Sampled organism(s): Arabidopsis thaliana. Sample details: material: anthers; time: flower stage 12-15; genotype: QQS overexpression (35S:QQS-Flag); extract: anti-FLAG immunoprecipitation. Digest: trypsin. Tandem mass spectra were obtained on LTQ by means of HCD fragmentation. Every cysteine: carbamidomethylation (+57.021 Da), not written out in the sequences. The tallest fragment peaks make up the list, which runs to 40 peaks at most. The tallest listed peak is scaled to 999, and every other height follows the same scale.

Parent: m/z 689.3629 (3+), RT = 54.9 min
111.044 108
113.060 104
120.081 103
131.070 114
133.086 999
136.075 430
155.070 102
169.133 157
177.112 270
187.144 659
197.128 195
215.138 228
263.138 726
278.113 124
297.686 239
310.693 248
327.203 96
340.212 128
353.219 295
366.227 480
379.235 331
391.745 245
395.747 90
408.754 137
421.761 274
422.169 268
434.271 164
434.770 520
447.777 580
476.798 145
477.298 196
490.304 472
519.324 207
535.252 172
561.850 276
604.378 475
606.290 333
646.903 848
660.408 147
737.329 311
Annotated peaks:
y3: 422.169
y4: 535.252
y5: 606.290
y6: 737.329
b2: 215.138
b2-H2O: 197.128
a2: 187.144
int(VIN): 327.203
immonium Y: 136.075
Rank 1: TLPVINSTLYNLMAICDK 85%; alternatively none of these 15%
PTMs: only the fixed ones | Precursor error: +3.9 ppm | Explained intensity: 22% | Bonds covered: 5 of 17 | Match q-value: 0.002 | Measured neutral mass: 2065.067 Da